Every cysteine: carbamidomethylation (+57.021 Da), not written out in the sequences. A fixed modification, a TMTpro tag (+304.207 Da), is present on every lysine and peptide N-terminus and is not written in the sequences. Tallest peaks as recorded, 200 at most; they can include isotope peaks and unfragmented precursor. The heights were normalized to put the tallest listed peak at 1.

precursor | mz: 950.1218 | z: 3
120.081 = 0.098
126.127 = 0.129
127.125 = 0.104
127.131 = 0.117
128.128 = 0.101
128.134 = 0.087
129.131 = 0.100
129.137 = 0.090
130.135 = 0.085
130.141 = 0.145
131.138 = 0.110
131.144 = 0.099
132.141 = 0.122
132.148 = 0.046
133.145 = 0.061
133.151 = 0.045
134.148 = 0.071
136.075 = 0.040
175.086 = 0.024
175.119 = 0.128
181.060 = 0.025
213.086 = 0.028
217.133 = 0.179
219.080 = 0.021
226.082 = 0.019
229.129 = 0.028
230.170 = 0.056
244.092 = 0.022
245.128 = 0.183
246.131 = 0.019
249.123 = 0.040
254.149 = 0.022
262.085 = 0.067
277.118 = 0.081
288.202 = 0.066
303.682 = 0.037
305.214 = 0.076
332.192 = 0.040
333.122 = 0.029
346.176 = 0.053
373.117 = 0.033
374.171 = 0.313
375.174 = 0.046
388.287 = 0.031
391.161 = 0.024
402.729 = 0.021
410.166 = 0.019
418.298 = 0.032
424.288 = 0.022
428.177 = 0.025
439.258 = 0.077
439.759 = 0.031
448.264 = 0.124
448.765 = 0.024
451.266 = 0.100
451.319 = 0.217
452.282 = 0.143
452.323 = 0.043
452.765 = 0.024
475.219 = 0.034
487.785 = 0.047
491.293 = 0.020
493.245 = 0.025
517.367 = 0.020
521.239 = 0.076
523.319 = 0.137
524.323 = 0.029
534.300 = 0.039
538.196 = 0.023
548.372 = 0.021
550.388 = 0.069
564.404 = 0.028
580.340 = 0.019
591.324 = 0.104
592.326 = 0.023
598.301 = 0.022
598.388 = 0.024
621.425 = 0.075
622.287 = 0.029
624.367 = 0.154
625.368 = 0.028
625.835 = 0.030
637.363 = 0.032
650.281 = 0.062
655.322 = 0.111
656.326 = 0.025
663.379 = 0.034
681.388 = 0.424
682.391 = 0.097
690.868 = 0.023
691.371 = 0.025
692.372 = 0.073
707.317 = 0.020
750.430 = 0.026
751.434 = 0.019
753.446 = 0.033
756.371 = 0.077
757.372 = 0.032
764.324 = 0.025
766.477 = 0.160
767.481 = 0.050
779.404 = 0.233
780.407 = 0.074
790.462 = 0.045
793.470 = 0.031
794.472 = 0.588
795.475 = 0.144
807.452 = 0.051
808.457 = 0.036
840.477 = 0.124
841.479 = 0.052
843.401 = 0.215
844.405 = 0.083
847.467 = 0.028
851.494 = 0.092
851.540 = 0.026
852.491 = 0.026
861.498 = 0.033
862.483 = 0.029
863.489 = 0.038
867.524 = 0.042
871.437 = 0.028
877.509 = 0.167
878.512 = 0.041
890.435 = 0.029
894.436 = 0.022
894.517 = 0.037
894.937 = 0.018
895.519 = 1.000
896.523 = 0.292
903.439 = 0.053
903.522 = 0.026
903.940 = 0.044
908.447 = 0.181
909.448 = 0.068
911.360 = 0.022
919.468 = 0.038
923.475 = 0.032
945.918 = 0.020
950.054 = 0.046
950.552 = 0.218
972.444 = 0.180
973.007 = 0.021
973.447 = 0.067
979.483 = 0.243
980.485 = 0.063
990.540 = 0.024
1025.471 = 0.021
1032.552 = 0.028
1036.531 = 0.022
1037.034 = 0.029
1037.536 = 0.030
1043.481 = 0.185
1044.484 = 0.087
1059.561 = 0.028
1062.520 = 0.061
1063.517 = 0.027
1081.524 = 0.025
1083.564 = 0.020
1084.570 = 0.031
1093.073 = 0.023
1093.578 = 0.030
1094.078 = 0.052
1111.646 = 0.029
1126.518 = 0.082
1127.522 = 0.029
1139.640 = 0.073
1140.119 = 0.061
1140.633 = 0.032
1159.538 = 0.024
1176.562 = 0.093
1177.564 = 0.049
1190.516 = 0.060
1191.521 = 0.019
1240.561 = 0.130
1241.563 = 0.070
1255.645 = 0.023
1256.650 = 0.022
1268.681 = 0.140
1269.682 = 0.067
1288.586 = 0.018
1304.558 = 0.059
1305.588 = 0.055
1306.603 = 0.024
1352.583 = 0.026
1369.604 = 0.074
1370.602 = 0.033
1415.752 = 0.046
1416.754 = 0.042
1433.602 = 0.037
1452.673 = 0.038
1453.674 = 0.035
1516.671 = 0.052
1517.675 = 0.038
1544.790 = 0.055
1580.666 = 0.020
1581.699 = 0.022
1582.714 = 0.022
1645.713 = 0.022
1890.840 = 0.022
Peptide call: FATGITPFEFENM[Oxidation]AESTGM[Oxidation]YLR
Estimated probability: 0.99
Runners-up: none found
Calculated monoisotopic mass: 2847.3420 Da | Precursor error: +0.5 ppm | Share of listed intensity explained: 73% | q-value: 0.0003 | From protein: Zinc finger CCHC domain-containing protein 8 (ZCCHC8, Q6NZY4) | Location: 666-687 | Measured neutral mass: 2847.344 Da | Stretches of unproven order: P7-F8
Explained peaks: F immonium (120.081); reporter ion (126.127); reporter ion (127.125); reporter ion (127.131); reporter ion (128.128); reporter ion (128.134); reporter ion (129.131); reporter ion (129.137); reporter ion (130.135); reporter ion (130.141); reporter ion (131.138); reporter ion (131.144); reporter ion (132.141); reporter ion (132.148); reporter ion (133.145); reporter ion (133.151); reporter ion (134.148); Y immonium (136.075); y1+ (175.119); internal PF-CO (217.133); internal M[Oxidation]A (219.080); internal EN-H2O (226.082); internal EN (244.092); internal PF (245.128); internal PF 13C (246.131); internal FE-CO (249.123); internal NM[Oxidation] (262.085); internal FE (277.118); y2+ (288.202); whole tag (305.214); internal NM[Oxidation]A (333.122); internal TPF (346.176); internal PFE (374.171); internal PFE 13C (375.174); internal FEN (391.161); a1+ (424.288); y3+ (451.266); b1+ (452.282); internal TPFE (475.219); internal PFEF (521.239); b2+ (523.319); b2+ 13C (524.323); y4-CH4SO+ (534.300); internal FENM[Oxidation] (538.196); y5-CH4SO+ (591.324); y5-CH4SO+ 13C (592.326); y4+ (598.301); b3+ (624.367); b3+ 13C (625.368); internal PFEFE (650.281); y5+ (655.322); y5+ 13C (656.326); b4-H2O+ (663.379); b4+ (681.388); b4+ 13C (682.391); y6-CH4SO+ (692.372); y6+ (756.371); y6+ 13C (757.372); internal PFEFEN (764.324); a5+ (766.477); a5+ 13C (767.481); y7-CH4SO+ (779.404); y7-CH4SO+ 13C (780.407); b5+ (794.472); b5+ 13C (795.475); y7+ (843.401); y7+ 13C (844.405); a6+ (867.524); b6-H2O+ (877.509); b6-H2O+ 13C (878.512); b6+ (895.519); b6+ 13C (896.523); y8-CH4SO+ (908.447); y8-CH4SO+ 13C (909.448); y8+ (972.444); y8+ 13C (973.447); y9-CH4SO+ (979.483); y9-CH4SO+ 13C (980.485); y9-H2O+ (1025.471); y9+ (1043.481); y9+ 13C (1044.484); a8+ (1111.646); y10-CH4SO+ (1126.518); y10-CH4SO+ 13C (1127.522); b8+ (1139.640); b8+ 13C (1140.633); y10+ (1190.516); y10+ 13C (1191.521); y11-CH4SO+ (1240.561); y11-CH4SO+ 13C (1241.563); b9+ (1268.681); b9+ 13C (1269.682); y11+ (1304.558); y12-CH4SO+ (1369.604); y12-CH4SO+ 13C (1370.602); b10+ (1415.752); b10+ 13C (1416.754); y12+ (1433.602); y13-CH4SO+ (1516.671); y13-CH4SO+ 13C (1517.675); b11+ (1544.790); y13+ (1580.666); y14-CH4SO+ (1645.713)

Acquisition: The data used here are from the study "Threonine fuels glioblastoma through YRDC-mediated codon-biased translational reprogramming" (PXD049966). Taxonomy: Homo sapiens. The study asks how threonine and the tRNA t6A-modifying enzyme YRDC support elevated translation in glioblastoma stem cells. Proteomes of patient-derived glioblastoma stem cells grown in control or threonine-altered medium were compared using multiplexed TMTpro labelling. Cell pellets lysed in NP-40 buffer with protease and phosphatase inhibitors; 50 µg protein trypsin-digested, TMTpro labelled, fractionated, and analysed on an Orbitrap Fusion Lumos with MS2 acquisition. Sample details: strain: GSC456; material: glioblastoma stem cells; health: glioblastoma; fraction: 04. Digestion enzyme: trypsin. The peptide ions were fragmented by HCD; the mass spectrometer was Orbitrap Fusion Lumos.